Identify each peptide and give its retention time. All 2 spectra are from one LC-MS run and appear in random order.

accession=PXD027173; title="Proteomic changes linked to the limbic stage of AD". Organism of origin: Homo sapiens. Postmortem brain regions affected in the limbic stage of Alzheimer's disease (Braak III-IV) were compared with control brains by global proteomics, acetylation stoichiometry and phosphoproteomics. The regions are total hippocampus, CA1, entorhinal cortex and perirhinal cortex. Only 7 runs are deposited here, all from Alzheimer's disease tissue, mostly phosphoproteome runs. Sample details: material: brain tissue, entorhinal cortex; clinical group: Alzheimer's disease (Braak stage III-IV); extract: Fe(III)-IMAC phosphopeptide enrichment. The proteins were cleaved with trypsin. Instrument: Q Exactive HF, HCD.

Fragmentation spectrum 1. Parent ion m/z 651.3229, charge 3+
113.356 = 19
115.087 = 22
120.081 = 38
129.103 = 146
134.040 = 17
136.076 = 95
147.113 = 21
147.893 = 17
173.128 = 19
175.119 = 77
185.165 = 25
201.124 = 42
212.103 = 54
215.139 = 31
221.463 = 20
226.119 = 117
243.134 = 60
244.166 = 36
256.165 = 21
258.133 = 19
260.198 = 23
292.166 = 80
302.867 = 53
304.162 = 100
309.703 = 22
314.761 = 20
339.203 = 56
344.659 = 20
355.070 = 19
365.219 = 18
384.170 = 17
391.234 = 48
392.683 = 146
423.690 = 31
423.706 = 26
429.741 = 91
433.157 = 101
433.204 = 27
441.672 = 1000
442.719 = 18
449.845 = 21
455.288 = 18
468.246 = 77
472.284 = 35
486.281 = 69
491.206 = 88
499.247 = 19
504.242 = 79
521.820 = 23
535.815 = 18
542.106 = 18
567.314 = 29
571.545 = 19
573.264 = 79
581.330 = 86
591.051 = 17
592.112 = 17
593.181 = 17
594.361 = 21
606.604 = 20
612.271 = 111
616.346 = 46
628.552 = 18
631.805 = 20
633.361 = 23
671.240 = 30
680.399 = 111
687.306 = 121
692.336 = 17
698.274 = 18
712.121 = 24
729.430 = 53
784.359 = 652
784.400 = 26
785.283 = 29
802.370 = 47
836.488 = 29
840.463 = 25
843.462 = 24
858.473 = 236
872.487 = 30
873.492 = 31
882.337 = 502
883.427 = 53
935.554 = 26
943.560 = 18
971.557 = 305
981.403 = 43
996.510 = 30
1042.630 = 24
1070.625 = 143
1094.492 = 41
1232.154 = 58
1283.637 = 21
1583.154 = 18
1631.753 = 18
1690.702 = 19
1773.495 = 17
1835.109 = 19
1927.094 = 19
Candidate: YKVPQLEIVPNS[Phospho]AEER
Posterior probability: 0.99
Close rivals: none close
Marked peaks: [(136.08, "imm. Y"), (175.12, "y1"), (212.10, "internal-PN"), (215.14, "internal-LE-CO"), (226.12, "internal-PQ"), (243.13, "internal-LE"), (292.17, "b2"), (304.16, "y2"), (339.20, "internal-PQL"), (365.22, "b6²⁺"), (391.23, "b3"), (392.68, "y7-H3PO4²⁺"), (429.74, "b7²⁺"), (433.16, "y7-NH3²⁺"), (433.20, "y3"), (441.67, "y7²⁺"), (455.29, "internal-LEIV"), (468.25, "internal-PQLE"), (486.28, "b8²⁺"), (491.21, "y8²⁺"), (504.24, "y4"), (535.82, "b9²⁺"), (573.26, "y5-H3PO4"), (581.33, "internal-PQLEI"), (612.27, "y10²⁺"), (616.35, "b5"), (671.24, "y5"), (680.40, "internal-PQLEIV"), (687.31, "y6-H3PO4"), (729.43, "b6"), (784.36, "y7-H3PO4"), (785.28, "y6"), (840.46, "b7-H2O"), (858.47, "b7"), (882.34, "y7"), (883.43, "y8-H3PO4"), (943.56, "a8"), (971.56, "b8"), (981.40, "y8"), (996.51, "y9-H3PO4"), (1042.63, "a9"), (1070.63, "b9"), (1094.49, "y9")]
Retention time: 105.0 min

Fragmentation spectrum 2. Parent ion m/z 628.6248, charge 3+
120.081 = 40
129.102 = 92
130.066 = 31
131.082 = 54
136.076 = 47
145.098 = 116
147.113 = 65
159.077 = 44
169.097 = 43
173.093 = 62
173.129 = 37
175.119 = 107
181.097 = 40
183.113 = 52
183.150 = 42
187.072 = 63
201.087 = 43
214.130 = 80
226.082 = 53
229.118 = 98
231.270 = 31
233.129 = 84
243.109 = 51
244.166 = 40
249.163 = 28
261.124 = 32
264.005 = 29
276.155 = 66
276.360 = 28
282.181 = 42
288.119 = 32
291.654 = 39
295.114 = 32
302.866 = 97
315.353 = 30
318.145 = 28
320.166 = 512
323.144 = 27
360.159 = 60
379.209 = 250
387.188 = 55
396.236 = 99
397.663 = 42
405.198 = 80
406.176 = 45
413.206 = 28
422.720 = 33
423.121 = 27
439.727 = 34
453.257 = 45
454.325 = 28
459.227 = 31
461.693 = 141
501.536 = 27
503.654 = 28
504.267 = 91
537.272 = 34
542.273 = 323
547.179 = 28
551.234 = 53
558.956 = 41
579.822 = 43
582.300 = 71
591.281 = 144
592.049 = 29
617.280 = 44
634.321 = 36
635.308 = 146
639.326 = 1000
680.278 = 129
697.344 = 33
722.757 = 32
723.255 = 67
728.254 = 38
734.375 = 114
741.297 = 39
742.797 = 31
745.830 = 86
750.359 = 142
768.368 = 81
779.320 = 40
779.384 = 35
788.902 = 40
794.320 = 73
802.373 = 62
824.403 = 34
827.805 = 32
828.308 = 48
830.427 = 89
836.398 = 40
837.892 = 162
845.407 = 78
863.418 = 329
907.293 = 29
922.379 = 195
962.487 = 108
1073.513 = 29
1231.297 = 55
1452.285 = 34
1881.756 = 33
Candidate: RGS[Phospho]IGENQVEVMVEEK
Posterior probability: 0.99
Close rivals: none close
Marked peaks: [(129.10, "y1-H2O"), (147.11, "y1"), (214.13, "b2"), (276.16, "y2"), (291.65, "b6-H3PO4²⁺"), (360.16, "internal-EVM"), (387.19, "y3-H2O"), (396.24, "b4-H3PO4"), (397.66, "b7²⁺"), (405.20, "y3"), (453.26, "b5-H3PO4"), (459.23, "internal-VEVM"), (461.69, "b8²⁺"), (504.27, "y4"), (551.23, "b5"), (582.30, "b6-H3PO4"), (635.31, "y5"), (680.28, "b6"), (734.38, "y6"), (794.32, "b7"), (824.40, "b8-H3PO4"), (845.41, "y7-H2O"), (863.42, "y7"), (922.38, "b8"), (962.49, "y8"), (1073.51, "y9-NH3")]
Retention time: 90.9 min